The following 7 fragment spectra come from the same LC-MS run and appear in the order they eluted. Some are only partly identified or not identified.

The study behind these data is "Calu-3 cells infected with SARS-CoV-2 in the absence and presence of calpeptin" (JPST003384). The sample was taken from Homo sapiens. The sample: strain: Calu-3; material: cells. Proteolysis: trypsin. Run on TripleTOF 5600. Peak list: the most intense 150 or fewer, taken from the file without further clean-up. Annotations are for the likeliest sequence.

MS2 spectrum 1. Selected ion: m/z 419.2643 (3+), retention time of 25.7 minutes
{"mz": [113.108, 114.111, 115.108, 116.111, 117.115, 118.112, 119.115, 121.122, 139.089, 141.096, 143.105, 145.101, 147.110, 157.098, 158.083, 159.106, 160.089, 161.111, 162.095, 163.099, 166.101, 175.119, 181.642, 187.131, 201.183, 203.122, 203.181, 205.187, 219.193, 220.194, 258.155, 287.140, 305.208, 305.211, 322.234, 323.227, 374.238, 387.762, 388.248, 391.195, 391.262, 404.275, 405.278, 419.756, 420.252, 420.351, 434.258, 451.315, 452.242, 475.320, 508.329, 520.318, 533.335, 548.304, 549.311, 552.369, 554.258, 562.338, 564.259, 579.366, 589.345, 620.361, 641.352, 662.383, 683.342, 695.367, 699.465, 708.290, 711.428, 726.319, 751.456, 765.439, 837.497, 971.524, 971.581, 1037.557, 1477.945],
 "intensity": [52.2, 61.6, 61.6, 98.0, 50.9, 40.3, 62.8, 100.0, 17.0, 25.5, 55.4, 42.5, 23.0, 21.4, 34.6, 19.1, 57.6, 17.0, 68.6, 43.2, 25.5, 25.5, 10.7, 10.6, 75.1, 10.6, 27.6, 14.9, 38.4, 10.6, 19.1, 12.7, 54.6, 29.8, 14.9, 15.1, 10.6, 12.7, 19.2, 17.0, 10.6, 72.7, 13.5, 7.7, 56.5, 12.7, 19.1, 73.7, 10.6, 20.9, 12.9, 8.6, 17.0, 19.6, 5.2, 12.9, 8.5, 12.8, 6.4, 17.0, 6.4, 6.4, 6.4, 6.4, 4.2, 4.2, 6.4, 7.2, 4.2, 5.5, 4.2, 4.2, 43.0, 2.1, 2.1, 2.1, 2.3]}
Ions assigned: no assignments
Best hit: unidentified
Neutral mass: 1254.771 Da

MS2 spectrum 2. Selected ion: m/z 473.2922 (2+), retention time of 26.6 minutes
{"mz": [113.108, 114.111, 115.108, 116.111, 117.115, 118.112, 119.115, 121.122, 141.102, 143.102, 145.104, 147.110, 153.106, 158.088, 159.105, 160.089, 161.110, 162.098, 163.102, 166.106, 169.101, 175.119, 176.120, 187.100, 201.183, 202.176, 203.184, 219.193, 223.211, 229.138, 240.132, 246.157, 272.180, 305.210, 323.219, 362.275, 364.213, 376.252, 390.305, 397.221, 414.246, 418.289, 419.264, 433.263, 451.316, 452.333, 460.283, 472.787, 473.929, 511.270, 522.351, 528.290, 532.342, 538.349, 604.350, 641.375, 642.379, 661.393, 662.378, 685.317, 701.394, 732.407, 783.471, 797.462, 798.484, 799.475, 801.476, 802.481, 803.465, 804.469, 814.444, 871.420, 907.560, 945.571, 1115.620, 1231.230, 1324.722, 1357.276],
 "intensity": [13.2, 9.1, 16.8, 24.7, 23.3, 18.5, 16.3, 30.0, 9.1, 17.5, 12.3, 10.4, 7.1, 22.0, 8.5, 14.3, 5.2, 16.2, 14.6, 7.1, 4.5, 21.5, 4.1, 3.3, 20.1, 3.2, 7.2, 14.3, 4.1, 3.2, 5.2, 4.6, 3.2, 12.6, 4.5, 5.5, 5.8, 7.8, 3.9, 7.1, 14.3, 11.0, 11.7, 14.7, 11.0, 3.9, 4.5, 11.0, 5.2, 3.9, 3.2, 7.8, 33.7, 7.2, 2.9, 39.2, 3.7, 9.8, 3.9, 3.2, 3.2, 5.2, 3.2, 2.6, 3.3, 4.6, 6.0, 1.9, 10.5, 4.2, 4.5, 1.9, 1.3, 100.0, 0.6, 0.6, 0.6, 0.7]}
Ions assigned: 175.119 (y1 +R); 246.157 (y2 +A); 414.246 (y4 +PA); 528.290 (y6 +GG); 532.342 (b3 +[iTRAQ8plex]-LGG); 397.221 (y4-NH3); 390.305 (a1); 113.108 (tag reporter); 114.111 (tag reporter); 115.108 (tag reporter); 116.111 (tag reporter); 117.115 (tag reporter); 118.112 (tag reporter); 119.115 (tag reporter); 121.122 (tag reporter); 176.120 (y1 isotope)
Best hit: [iTRAQ8plex]-LGGPAAR
Match probability: 0.30
Next best: [iTRAQ8plex]-GGLPAAR (0.10)
Neutral mass: 944.570 Da

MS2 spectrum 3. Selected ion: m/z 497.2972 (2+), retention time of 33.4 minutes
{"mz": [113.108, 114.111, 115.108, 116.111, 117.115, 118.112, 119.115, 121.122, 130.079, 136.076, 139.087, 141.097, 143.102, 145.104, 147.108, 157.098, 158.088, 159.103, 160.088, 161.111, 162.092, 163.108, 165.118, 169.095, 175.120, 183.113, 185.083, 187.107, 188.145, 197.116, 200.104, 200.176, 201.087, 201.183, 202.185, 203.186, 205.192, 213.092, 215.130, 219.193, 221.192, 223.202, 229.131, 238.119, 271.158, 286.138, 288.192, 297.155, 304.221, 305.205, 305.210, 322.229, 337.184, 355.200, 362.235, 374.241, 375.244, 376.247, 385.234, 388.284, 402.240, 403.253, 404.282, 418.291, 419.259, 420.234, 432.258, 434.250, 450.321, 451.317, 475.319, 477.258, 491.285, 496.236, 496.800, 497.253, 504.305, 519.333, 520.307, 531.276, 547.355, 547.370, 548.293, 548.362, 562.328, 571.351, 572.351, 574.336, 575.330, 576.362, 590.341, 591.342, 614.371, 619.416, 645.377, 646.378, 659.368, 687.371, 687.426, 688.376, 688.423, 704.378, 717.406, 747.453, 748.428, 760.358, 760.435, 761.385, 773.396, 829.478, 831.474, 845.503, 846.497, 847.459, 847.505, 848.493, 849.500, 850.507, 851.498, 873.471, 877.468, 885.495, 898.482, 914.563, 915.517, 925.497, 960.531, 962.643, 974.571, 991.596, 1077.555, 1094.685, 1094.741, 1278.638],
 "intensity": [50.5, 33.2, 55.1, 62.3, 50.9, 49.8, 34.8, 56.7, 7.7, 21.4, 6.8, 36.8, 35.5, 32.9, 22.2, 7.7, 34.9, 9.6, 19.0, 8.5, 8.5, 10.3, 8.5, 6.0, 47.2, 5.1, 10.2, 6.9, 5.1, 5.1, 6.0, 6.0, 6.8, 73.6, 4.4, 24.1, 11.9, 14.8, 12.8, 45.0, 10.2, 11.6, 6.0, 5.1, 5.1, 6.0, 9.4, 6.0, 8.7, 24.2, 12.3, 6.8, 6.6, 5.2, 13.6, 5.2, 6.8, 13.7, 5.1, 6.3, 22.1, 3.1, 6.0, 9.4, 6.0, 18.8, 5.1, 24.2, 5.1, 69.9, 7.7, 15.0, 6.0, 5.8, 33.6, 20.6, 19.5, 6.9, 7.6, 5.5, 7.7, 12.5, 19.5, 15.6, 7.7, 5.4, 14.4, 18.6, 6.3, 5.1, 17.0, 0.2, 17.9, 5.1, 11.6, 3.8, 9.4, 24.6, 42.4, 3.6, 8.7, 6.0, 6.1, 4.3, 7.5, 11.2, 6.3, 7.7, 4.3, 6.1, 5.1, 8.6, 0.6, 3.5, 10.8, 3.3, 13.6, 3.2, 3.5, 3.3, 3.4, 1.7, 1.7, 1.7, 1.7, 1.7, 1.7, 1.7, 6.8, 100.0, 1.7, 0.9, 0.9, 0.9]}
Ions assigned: no assignments
Best hit: unknown
Neutral mass: 992.580 Da

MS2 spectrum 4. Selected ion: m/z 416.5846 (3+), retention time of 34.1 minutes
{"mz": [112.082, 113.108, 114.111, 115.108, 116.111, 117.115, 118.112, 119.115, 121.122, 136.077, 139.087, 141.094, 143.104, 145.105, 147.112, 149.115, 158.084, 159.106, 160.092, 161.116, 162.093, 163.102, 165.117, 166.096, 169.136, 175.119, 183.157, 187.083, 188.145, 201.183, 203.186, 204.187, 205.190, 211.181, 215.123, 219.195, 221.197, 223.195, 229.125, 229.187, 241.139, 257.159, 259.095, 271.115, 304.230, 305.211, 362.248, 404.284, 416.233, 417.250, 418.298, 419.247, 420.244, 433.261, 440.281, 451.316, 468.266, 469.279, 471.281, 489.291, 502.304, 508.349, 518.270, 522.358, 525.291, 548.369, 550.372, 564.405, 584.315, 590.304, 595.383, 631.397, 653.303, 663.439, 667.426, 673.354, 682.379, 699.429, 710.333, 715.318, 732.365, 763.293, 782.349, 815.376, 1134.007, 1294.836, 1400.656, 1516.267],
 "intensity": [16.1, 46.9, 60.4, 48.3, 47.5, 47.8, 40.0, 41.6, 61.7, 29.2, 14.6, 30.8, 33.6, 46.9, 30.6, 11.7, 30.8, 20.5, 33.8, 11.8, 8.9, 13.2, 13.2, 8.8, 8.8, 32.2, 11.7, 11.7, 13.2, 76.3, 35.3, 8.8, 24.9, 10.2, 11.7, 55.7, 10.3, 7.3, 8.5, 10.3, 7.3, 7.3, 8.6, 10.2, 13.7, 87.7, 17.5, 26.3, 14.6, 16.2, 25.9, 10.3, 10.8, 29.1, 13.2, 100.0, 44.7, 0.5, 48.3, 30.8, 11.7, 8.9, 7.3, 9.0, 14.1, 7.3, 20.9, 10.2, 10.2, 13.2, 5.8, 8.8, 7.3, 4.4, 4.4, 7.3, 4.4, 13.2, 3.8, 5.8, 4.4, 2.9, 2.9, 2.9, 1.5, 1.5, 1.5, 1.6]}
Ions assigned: no assignments
Best hit: none found
Neutral mass: 1246.732 Da

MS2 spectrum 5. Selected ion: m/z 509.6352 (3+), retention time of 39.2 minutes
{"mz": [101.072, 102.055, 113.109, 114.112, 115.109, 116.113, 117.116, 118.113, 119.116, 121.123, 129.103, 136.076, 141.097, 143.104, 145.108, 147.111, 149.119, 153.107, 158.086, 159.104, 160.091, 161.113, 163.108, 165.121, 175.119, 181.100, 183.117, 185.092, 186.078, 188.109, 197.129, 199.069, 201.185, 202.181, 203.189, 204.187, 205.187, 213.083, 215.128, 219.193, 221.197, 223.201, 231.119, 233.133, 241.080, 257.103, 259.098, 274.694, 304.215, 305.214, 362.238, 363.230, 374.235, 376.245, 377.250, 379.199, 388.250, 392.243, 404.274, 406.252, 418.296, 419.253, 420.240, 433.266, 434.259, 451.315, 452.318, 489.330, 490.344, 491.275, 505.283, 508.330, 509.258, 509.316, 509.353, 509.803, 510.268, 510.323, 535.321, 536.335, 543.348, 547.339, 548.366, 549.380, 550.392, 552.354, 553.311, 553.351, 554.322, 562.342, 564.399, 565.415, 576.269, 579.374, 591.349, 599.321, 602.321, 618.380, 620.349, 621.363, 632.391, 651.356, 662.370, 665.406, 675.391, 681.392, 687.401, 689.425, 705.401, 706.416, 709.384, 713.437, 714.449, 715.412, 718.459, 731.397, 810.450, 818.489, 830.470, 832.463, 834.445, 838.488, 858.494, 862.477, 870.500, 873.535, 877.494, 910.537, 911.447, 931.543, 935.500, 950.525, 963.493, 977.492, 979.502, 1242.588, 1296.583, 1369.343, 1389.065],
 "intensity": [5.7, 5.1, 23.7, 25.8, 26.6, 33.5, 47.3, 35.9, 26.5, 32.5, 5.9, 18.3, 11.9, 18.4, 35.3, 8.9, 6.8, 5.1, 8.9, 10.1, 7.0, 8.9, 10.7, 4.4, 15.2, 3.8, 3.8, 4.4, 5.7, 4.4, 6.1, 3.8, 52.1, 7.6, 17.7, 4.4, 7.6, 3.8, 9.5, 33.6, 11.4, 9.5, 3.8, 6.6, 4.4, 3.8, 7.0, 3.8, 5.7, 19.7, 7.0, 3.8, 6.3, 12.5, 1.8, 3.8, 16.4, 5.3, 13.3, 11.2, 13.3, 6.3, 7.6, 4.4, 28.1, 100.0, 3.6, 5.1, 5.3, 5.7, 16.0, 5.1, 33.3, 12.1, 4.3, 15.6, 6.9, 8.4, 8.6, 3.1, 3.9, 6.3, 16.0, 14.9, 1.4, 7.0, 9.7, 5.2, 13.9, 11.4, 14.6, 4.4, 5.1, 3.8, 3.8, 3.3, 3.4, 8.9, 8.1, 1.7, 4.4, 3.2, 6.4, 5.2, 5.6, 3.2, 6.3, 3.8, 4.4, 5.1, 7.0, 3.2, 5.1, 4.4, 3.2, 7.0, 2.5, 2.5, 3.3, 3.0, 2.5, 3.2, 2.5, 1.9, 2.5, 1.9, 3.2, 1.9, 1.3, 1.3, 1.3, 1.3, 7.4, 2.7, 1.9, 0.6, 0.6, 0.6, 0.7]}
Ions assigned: 451.315 (y1 +K[iTRAQ8plex]); 564.399 (y2 +I); 434.259 (b1 +[iTRAQ8plex]-E); 505.283 (b2 +A); 618.380 (b3 +L); 705.401 (b4 +S); 834.445 (b5 +E); 963.493 (b6 +E); 687.401 (b4-H2O); 406.252 (a1); 102.055 (Imm-E); 113.109 (tag reporter); 114.112 (tag reporter); 115.109 (tag reporter); 116.113 (tag reporter); 117.116 (tag reporter); 118.113 (tag reporter); 119.116 (tag reporter); 452.318 (y1 isotope)
Best hit: [iTRAQ8plex]-EALSEEIK[iTRAQ8plex]
Match probability: 0.75
Neutral mass: 1525.884 Da

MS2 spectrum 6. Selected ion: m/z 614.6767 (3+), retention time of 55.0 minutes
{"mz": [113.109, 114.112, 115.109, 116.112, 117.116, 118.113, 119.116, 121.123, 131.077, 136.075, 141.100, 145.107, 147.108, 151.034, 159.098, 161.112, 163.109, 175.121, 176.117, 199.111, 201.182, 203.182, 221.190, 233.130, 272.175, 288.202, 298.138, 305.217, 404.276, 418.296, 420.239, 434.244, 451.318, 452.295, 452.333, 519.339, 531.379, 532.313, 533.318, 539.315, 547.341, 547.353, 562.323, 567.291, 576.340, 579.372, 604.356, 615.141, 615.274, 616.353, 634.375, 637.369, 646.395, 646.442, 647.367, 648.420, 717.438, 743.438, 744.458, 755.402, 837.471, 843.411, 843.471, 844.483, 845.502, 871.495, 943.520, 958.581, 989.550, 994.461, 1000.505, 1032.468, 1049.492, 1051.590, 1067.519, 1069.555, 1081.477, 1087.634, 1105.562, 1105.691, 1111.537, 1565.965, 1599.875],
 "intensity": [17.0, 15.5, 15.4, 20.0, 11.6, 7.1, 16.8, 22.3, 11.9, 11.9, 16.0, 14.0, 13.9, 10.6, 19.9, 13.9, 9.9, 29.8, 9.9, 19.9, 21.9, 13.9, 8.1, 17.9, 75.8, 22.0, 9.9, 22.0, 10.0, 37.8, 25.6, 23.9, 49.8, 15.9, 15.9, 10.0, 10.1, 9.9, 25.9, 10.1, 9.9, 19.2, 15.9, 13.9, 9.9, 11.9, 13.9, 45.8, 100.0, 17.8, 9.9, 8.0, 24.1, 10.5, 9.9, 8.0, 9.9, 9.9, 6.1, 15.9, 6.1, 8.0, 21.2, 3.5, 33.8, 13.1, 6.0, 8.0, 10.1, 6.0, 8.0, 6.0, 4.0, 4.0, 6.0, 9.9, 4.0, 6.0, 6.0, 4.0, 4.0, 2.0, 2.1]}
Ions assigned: no assignments
Best hit: unassigned
Neutral mass: 1841.008 Da

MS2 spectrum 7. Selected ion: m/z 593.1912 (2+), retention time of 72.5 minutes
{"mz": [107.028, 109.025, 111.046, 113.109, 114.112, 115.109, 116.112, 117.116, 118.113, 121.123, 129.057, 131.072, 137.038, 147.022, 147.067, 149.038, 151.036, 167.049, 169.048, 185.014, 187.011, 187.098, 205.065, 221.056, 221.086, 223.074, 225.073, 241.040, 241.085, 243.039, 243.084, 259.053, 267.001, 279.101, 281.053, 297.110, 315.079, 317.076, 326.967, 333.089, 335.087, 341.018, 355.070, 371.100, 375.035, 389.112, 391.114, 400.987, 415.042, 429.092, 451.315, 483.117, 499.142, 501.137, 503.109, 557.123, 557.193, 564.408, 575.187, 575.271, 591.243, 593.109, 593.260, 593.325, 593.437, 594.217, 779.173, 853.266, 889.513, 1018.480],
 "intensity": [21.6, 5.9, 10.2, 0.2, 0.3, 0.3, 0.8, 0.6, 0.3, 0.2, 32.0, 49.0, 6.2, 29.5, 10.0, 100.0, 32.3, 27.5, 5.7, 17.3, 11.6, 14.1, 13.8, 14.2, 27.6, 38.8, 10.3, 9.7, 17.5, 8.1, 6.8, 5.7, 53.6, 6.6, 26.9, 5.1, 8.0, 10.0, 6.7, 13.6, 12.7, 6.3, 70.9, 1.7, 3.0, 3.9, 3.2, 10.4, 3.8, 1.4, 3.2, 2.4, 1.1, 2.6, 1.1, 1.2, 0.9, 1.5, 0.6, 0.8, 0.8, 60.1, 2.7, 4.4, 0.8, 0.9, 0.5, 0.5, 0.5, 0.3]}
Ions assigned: no assignments
Best hit: no peptide assigned
Neutral mass: 1184.368 Da